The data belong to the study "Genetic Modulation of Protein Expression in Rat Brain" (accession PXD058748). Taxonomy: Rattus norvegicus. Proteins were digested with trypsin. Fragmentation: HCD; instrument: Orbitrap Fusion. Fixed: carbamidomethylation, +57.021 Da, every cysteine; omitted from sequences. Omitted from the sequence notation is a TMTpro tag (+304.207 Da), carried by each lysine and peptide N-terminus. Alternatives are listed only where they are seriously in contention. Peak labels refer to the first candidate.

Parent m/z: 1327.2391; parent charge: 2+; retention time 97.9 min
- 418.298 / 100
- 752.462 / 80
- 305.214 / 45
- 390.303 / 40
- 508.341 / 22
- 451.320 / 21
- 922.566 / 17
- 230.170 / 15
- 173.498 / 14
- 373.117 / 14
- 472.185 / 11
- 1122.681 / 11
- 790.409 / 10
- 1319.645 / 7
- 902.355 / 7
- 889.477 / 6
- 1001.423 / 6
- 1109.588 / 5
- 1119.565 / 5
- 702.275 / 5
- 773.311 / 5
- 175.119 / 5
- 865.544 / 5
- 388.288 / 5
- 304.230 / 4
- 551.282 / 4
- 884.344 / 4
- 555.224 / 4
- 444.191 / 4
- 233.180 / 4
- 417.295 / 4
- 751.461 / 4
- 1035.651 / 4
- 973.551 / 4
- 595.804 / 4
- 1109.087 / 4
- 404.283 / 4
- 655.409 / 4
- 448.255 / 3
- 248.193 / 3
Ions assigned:
y1+ +K	451.320
y2+ +G	508.341
y3+ +F	655.409
y4+ +P	752.462
y5+ +L	865.544
y6+ +G	922.566
y7+ +L	1035.651
y8+ +S	1122.681
b1+ +I	418.298
b4+ +PCD	790.409
b5+ +V	889.477
b7+ +TE	1119.565
b9+ +AE	1319.645
y18-H2O++	1109.588
a1+	390.303
int PCD	373.117
int PCDV	472.185
int PCDVTE	702.275
intact tag	305.214
Proposed sequence: IPCDVTEAEVISLGLPFGK
ID confidence: confident
PTMs: only the fixed ones
Precursor mass error: -2.2 ppm
Explained intensity: 79%
Backbone bonds with an ion: 13 of 18
Observed mass: 2652.464 Da
Residues the ladder does not order: P2-D4, T6-E7, A8-E9, V10-I11